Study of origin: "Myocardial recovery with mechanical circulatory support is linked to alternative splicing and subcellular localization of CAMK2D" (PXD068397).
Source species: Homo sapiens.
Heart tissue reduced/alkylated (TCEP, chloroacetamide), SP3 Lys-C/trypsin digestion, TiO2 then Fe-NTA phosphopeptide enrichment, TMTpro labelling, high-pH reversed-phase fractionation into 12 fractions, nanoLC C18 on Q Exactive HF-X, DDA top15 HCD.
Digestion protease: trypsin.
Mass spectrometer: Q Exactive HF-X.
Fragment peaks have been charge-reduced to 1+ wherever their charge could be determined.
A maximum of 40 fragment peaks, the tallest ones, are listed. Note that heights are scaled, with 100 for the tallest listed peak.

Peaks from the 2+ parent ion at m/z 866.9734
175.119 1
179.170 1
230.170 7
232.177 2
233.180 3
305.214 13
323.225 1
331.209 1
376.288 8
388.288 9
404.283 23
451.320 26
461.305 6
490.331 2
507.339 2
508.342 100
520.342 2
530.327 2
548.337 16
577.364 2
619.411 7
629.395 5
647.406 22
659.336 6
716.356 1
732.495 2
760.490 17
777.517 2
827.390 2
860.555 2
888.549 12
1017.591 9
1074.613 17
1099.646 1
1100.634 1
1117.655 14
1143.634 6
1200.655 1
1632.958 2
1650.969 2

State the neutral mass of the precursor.
1731.932 Da. Working: subtract the proton mass 1.00728 from the m/z, then multiply by 2.

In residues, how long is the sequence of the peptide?
Residues: 11.

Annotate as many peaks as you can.
mz,ion
451.320,y(1)
508.342,y(2)
659.336,y(3)
716.356,y(4)
404.283,b(1)
461.305,b(2)
548.337,b(3)
647.406,b(4)
760.490,b(5)
888.549,b(6)
1017.591,b(7)
1074.613,b(8)
490.331,y(2)-18
827.390,y(5)-18
530.327,b(3)-18
629.395,b(4)-18
376.288,a(1)
520.342,a(3)
619.411,a(4)
732.495,a(5)
860.555,a(6)
305.214,whole tag

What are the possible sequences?
1. (+304.21)-VGSVLQEGC(+47.98)GK(+304.21): 0.90

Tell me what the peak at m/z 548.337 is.
The signal at m/z 548.337 is annotated b(3): the first 3 residues (VGS), charge 1+.

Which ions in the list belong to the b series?
b1, b2, b3, b4, b5, b6, b7 and b8.

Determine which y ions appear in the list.
y1, y2, y3 and y4.